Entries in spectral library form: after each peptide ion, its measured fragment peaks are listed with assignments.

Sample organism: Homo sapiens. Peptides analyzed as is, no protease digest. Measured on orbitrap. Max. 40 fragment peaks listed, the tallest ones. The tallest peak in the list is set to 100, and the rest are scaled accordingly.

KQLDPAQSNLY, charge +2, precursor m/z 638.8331
101.070 37 imm Q
110.072 34
120.081 8
129.103 75
136.076 100 imm Y
165.055 27
182.081 68 y1
200.140 6
202.083 40 internal SN
239.151 7 b2-18
270.145 9
295.165 35 y2
297.157 22 internal PAQ
315.169 12 internal SNL
369.029 17
369.263 12
370.248 22 b3
391.215 9 b7^2
394.982 14
468.247 6 b4-17
485.273 77 b4
498.231 7 internal PAQSN
510.024 19
540.226 7
548.286 7 b10^2
582.323 9 b5
611.315 17 internal PAQSNL
653.361 89 b6
754.420 7
764.395 8 b7-17
775.356 9 y7-17
781.423 57 b7
792.386 8 y7
850.449 18 b8-18
868.456 17 b8
871.451 8
965.463 12 b9-17
982.500 88 b9
1096.579 10
1276.623 49
Est. probability: 0.99

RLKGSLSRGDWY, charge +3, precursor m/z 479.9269
110.072 4
119.050 1
120.081 2
123.045 1
129.103 7
130.065 7
136.076 26 imm Y
157.109 2
159.092 10 imm W
165.055 16
173.129 2 internal SL-28
182.082 20 y1
201.124 1 internal SL
270.193 2 b2
351.134 4
376.163 2
398.288 2 b3
416.188 2 internal SRGD
437.298 1 b4-18
526.803 3 b10-18^2
536.310 2
609.423 2
627.427 6
716.372 2
783.343 8 y6
896.428 2 y7
898.561 2 b8
972.606 2
998.621 5
1052.593 2 b10-18
1053.586 11 b10-17
1070.608 100 b10
1087.643 3
1127.637 1
1211.677 3
1228.693 14 a11
1238.663 2
1256.688 18 b11
1308.712 4
1437.762 12 prec
Est. probability: 0.99